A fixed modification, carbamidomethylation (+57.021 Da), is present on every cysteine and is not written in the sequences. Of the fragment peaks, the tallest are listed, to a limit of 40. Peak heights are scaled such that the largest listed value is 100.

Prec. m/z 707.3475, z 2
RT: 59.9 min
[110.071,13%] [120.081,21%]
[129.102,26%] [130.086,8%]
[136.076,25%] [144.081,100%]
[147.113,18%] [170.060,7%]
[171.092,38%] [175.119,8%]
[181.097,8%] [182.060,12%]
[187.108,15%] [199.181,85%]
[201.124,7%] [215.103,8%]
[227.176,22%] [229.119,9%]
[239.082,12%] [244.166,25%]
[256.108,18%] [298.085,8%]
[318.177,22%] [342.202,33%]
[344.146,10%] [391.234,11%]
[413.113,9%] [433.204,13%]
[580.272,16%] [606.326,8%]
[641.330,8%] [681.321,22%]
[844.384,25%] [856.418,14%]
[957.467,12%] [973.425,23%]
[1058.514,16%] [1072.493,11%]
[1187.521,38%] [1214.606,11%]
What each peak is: 147.113 -> y1 +K, 318.177 -> y3 +GN, 433.204 -> y4 +D, 580.272 -> y5 +F, 681.321 -> y6 +T, 844.384 -> y7 +Y, 973.425 -> y8 +E, 1072.493 -> y9 +V, 1187.521 -> y10 +D, 227.176 -> b2 +LI, 342.202 -> b3 +D, 129.102 -> y1-H2O, 130.086 -> y1-NH3, 199.181 -> a2, 187.108 -> internal DV-CO, 201.124 -> internal ID-CO, 215.103 -> internal DV, 229.119 -> internal ID, 344.146 -> internal DVE, 120.081 -> immonium F, 136.076 -> immonium Y
Assignment: LIDVEYTFDGNK - very high, 99%
Mods: none
Monoisotopic mass: 1412.6824 Da
Error: -1.4 ppm
Intensity explained: 58%
From protein: Stage 0 sporulation protein (GQ588_00860, A0A857DET4)
Taxon: Dehalobacter restrictus
Residues the ladder does not order: G10-N11

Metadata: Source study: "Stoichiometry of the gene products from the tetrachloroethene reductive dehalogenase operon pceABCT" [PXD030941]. Organism(s): Dehalobacter restrictus. Proteins were proteolysed with trypsin. Instrument: Orbitrap Exploris 480; fragmentation: HCD.